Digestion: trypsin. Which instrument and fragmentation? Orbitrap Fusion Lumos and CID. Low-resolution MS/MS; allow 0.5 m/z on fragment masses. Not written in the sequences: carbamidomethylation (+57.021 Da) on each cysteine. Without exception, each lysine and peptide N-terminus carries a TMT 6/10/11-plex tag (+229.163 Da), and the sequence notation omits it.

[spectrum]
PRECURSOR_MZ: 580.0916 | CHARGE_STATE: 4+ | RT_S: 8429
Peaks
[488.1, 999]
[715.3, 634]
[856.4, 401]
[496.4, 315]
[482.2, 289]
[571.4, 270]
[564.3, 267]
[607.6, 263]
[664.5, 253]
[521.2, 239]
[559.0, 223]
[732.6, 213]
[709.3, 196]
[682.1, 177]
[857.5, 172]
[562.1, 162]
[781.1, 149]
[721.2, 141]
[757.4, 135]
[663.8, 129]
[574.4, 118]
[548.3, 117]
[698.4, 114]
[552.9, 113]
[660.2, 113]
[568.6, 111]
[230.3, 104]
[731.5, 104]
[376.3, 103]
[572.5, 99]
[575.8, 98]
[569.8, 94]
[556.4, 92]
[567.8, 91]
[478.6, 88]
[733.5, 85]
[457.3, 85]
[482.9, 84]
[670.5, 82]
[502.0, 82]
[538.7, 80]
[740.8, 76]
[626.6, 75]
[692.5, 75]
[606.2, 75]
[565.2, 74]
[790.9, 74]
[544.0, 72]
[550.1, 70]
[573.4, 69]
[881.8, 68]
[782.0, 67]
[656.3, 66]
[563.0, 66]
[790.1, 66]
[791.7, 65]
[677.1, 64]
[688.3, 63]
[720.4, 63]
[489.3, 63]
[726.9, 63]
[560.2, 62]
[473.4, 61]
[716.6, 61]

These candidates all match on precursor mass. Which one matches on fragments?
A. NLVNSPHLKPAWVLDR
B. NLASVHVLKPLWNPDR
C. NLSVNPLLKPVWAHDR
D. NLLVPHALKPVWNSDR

A, namely NLVNSPHLKPAWVLDR.

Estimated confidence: 0.99
Labelled peaks:
457.3,b2
488.1,b9³⁺
496.4,b7²⁺
521.2,y11³⁺
552.9,b8²⁺
556.4,b3
575.8,parent-H2O⁴⁺
607.6,y8²⁺
663.8,y9²⁺
670.5,b4
688.3,y5
715.3,b15³⁺
731.5,b9²⁺
732.6,y10²⁺
757.4,b5
781.1,y11²⁺
856.4,y7
857.5,y7 isotope
881.8,y13²⁺